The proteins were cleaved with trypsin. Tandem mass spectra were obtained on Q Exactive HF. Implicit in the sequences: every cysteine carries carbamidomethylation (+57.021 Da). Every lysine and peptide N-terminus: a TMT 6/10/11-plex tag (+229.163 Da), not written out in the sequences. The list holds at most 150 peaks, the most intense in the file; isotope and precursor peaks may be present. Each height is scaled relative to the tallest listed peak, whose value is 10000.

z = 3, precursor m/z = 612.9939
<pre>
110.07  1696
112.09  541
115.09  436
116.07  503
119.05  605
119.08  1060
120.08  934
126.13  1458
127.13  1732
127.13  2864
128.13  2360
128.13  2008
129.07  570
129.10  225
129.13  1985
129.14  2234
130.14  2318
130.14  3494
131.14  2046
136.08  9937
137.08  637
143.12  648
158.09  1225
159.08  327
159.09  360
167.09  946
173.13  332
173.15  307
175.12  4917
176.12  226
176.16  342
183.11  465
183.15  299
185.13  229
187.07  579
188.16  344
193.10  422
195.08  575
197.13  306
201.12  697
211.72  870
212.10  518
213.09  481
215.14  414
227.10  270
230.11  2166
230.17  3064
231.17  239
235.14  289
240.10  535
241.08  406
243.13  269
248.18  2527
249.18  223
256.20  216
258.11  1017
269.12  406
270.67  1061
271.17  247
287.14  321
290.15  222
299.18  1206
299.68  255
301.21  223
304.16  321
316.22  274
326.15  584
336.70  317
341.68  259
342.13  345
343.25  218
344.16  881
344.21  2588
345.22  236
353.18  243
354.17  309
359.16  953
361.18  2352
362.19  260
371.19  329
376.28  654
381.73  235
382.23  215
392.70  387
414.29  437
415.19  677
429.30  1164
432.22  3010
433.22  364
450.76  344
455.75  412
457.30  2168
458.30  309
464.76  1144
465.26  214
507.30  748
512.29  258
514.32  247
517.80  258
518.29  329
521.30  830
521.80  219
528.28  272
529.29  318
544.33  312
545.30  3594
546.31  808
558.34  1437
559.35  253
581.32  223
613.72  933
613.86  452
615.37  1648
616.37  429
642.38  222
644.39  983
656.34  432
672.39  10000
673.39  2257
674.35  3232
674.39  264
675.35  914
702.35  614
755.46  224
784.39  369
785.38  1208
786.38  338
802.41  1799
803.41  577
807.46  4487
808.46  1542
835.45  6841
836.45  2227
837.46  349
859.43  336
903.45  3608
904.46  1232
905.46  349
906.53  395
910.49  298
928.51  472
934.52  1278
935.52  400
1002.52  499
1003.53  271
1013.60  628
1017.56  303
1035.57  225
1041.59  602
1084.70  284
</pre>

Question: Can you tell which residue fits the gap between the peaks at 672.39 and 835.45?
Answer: Gap of 163.06 observed, consistent with residue mass 163.06 for tyrosine (Y).

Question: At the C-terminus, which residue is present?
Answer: R, arginine.

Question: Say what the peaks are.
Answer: [(672.39, "b5"), (136.08, "immonium Y"), (835.45, "b6"), (175.12, "y1"), (807.46, "a6"), (903.45, "y8"), (545.30, "y5"), (130.14, "tag reporter"), (674.35, "y6"), (230.17, "tag ion"), (432.22, "y4"), (127.13, "tag reporter"), (344.21, "b1"), (128.13, "tag reporter"), (361.18, "y3"), (130.14, "tag reporter"), (673.39, "b5 isotope"), (129.14, "tag reporter"), (836.45, "b6 isotope"), (457.30, "b2"), (230.11, "internal TQ"), (131.14, "tag reporter"), (128.13, "tag reporter"), (129.13, "tag reporter"), (802.41, "y7"), (127.13, "tag reporter"), (615.37, "b4"), (808.46, "a6 isotope"), (126.13, "tag reporter"), (558.34, "b3"), (934.52, "b7"), (904.46, "y8 isotope"), (158.09, "y1-17"), (785.38, "y7-17"), (429.30, "a2"), (258.11, "internal QE"), (644.39, "a5"), (359.16, "internal TQE"), (675.35, "y6 isotope"), (344.16, "y3-17"), (546.31, "y5 isotope"), (201.12, "internal VT"), (415.19, "y4-17"), (137.08, "immonium Y isotope"), (187.07, "internal GE"), (803.41, "y7 isotope"), (129.07, "internal AG"), (112.09, "immonium R-17"), (240.10, "internal QE-18"), (212.10, "internal TQ-18"), (1002.52, "y9"), (183.11, "internal VT-18"), (656.34, "y6-18"), (616.37, "b4 isotope"), (215.14, "internal IT"), (935.52, "b7 isotope"), (906.53, "a7"), (392.70, "y7-18^2"), (784.39, "y7-18"), (433.22, "y4 isotope"), (837.46, "b6 2nd isotope"), (905.46, "y8 2nd isotope"), (786.38, "y7-17 isotope"), (173.13, "internal VT-28"), (371.19, "internal QEL"), (159.08, "internal TG"), (287.14, "y2-17"), (304.16, "y2"), (458.30, "b2 isotope"), (197.13, "internal IT-18"), (1017.56, "b8-18"), (316.22, "a1"), (528.28, "y5-17"), (1003.53, "y9 isotope"), (243.13, "internal EL"), (674.39, "b5 2nd isotope"), (362.19, "y3 isotope"), (559.35, "b3 isotope"), (353.18, "internal QEL-18"), (231.17, "tag ion isotope"), (345.22, "b1 isotope"), (185.13, "internal LA"), (176.12, "y1 isotope"), (1035.57, "b8")]

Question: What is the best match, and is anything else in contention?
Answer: NITGGYVTQELAGER
Chance of being right: 0.99

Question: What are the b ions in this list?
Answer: b1, b2, b3, b4, b5, b6, b7 and b8.

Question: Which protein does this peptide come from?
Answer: Protochlorophyllide reductase (SEA0022, Q935X4), residues 250 to 264.

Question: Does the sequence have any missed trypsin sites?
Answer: None present.